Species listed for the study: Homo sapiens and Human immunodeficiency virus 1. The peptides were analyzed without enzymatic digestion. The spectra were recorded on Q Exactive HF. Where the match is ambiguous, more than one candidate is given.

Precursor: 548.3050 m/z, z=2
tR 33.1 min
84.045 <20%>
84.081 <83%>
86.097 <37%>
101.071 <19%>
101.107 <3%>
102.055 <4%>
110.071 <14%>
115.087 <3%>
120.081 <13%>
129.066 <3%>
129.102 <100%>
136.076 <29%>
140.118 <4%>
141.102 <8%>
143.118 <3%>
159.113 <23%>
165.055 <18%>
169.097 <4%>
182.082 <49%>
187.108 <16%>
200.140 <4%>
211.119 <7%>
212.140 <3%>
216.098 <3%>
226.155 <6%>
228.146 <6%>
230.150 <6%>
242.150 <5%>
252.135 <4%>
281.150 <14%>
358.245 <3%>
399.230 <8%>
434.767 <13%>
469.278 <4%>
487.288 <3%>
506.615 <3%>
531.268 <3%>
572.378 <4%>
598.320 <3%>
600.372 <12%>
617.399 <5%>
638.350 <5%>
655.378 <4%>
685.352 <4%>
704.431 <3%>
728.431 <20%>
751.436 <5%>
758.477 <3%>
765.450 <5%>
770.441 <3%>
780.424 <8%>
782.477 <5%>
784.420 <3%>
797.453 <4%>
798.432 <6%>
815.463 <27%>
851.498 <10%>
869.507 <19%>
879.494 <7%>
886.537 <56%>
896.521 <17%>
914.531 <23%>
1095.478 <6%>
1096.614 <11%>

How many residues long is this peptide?
Peptide length = 9 residues.

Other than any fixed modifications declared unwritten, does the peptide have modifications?
None to report.

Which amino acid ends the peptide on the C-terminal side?
Y = tyrosine.

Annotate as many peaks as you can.
immonium E-H2O 84.045 | immonium K-NH3 84.081 | immonium L/I 86.097 | immonium Q 101.071 | a1 101.107 | immonium E 102.055 | immonium Y 136.076 | y1 182.082 | b2-H2O 212.140 | b2 230.150 | y2 281.150 | b3 358.245 | b7-H2O 2+ 399.230 | b4-H2O 469.278 | b4 487.288 | a5 572.378 | b5 600.372 | b6 728.431 | b7-H2O 797.453 | b7-NH3 798.432 | b7 815.463 | a8 886.537 | b8-H2O 896.521 | b8 914.531

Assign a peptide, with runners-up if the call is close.
KTKEIQSVY [near certain]

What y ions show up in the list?
y1 and y2.